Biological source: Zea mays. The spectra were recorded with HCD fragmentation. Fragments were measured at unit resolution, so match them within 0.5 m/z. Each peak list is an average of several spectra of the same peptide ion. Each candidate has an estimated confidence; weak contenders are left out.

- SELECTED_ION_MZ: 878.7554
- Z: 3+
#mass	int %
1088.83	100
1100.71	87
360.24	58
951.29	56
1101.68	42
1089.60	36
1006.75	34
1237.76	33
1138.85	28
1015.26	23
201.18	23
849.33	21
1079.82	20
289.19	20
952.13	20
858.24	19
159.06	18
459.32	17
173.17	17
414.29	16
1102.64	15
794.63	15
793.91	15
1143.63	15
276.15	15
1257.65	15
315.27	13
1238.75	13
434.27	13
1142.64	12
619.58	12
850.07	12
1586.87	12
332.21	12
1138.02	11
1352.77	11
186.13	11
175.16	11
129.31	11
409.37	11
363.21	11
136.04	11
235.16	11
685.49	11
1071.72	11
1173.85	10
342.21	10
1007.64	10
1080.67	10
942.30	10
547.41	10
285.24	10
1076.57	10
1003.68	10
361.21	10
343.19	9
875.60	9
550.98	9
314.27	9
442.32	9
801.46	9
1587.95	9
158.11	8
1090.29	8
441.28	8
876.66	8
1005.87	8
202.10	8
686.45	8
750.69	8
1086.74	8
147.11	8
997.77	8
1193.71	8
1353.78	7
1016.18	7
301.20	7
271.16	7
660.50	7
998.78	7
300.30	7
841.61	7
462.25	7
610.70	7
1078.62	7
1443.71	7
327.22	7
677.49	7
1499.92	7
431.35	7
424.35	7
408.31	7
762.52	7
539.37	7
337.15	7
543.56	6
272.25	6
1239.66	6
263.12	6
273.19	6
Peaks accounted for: 363.21 -> y3+ +GMR, 434.27 -> y4+ +A, 547.41 -> y5+ +L, 660.50 -> y6+ +L, 875.60 -> y8+ +NT, 1003.68 -> y9+ +Q, 1100.71 -> y10+ +P, 550.98 -> y10++, 1237.76 -> y11+ +H, 619.58 -> y11++, 1352.77 -> y12+ +D, 1499.92 -> y13+ +F, 750.69 -> y13++, 1586.87 -> y14+ +S, 793.91 -> y14++, 858.24 -> y15++ +Q, 951.29 -> y16++ +W, 1015.26 -> y17++ +Q, 1088.83 -> y18++ +F, 1138.02 -> y19++ +V, 1173.85 -> y20++ +A, 289.19 -> b3+ +SSN, 360.24 -> b4+ +A, 459.32 -> b5+ +V, 271.16 -> b3-H2O+, 342.21 -> b4-H2O+, 441.28 -> b5-H2O+, 442.32 -> b5-NH3+, 147.11 -> a2+, 332.21 -> a4+, 431.35 -> a5+, 158.11 -> y1-NH3+ or b2-NH3+, 175.16 -> y1+ or b2+, 159.06 -> imm. W, 361.21 -> b4+ isotope, 1101.68 -> y10+ isotope, 1238.75 -> y11+ isotope, 1353.78 -> y12+ isotope, 1587.95 -> y14+ isotope
Likeliest peptide: SSNAVFQWQSFDHPQNTLLAGMR
P(correct): 99%
Also possible: none in contention
Modified residues: none | Calculated monoisotopic mass: 2633.2445 Da | Cleavages seen: 17 of 22